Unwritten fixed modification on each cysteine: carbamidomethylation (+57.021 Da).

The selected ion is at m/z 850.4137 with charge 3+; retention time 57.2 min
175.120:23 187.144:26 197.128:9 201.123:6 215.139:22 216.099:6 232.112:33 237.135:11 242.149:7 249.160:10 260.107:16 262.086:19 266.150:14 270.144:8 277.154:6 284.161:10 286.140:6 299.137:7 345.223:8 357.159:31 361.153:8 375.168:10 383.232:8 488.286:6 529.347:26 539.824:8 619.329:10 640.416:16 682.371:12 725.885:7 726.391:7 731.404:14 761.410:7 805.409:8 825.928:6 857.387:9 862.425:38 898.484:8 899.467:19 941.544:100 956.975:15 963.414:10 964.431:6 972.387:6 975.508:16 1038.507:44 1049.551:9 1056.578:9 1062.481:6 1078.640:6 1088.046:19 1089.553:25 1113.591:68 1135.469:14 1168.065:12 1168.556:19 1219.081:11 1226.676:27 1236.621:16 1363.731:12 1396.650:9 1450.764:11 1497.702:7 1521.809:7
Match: ITCVYDFEASHIGDPLSDLAGLR
ID confidence: 0.99
Molecular formula: C112H173N29O37S
Precursor mass error: -2.9 ppm
Matched intensity: 65%
Organism: Frankia alni
Peak identities:
175.12  y_1
187.14  a_2
197.13  b_2-H2O
201.12  int LS
215.14  b_2
232.11  int CV-CO
242.15  int LAG
260.11  int CV
262.09  int TC
286.14  int IGD
345.22  y_3
357.16  b_3-H2O
361.15  int TCV
375.17  b_3
529.35  y_5
682.37  y_13 2+
725.89  y_14 2+
726.39  y_14 2+ 13C
731.40  y_7
761.41  y_15 2+
825.93  y_16 2+
899.47  y_17 2+
941.54  y_9
956.98  y_18 2+
1038.51  y_19 2+
1056.58  y_10
1088.05  y_20 2+
1113.59  y_11
1168.07  y_21 2+
1226.68  y_12
1363.73  y_13
1450.76  y_14
1521.81  y_15

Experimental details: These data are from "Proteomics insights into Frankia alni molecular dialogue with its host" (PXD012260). Taxonomy: Frankia alni ACN14a. Conditions of this sample: strain: ACN14a. Enzyme used for proteolysis: trypsin. Instrument for these spectra: Q Exactive.